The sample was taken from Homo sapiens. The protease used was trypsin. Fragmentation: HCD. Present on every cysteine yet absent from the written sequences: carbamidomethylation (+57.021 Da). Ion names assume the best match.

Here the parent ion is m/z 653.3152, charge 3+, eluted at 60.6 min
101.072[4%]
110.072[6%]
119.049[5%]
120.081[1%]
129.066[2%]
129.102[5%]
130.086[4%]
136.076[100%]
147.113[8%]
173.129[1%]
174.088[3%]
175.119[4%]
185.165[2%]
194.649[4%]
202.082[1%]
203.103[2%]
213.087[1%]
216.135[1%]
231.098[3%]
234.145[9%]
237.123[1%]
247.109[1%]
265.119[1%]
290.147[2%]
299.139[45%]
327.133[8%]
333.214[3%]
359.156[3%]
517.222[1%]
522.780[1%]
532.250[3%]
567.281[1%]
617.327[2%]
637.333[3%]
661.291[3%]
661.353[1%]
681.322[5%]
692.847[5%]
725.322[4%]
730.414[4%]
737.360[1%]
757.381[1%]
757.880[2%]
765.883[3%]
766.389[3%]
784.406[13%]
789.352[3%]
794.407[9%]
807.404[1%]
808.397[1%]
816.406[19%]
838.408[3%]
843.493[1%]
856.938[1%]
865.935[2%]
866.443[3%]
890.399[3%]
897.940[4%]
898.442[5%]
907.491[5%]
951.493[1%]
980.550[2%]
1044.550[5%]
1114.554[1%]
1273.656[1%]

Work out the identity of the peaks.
{"y1 +K": 147.113, "y2 +S": 234.145, "y3 +V": 333.214, "y5 +SM(ox)": 567.281, "y6 +N": 681.322, "y7 +L": 794.407, "y8 +I": 907.491, "y9 +H": 1044.550, "y9 2+": 522.780, "y11 +TQ": 1273.656, "y11 2+": 637.333, "y13 2+ +EQ": 765.883, "y14 2+ +T": 816.406, "y15 2+ +Y": 897.940, "b2 +YY": 327.133, "y1-H2O": 129.102, "y1-NH3": 130.086, "y2-H2O": 216.135, "y6-CH4SO": 617.327, "y7-CH4SO": 730.414, "y8-CH4SO": 843.493, "y9-CH4SO": 980.550, "y12-NH3 2+": 692.847, "y14-CH4SO 2+": 784.406, "y14-H2O 2+": 807.404, "y15-CH4SO 2+": 865.935, "b8-H2O 2+": 517.222, "a2": 299.139, "int(NS-CO)": 174.088, "int(NS)": 202.082, "int(TE-CO)": 203.103, "int(TE-H2O)": 213.087, "int(TE)": 231.098, "int(YT-CO)": 237.123, "int(YT-H2O)": 247.109, "int(YT)": 265.119, "int(TEQ)": 359.156, "Q immonium": 101.072, "H immonium": 110.072, "Y immonium": 136.076, "y13 2+ iso1": 766.389, "y15-CH4SO 2+ iso1": 866.443, "y15 2+ iso1": 898.442}

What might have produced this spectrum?
YYTEQTQHILNSM(ox)VSK (near certain)

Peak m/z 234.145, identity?
The ion y2 gives the peak at m/z 234.145; it corresponds to the last 2 residues (SK), charge 1+.

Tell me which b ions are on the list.
b2.

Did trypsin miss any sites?
No site was missed.

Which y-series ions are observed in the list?
y1, y2, y3, y5, y6, y7, y8, y9, y11, y13, y14 and y15.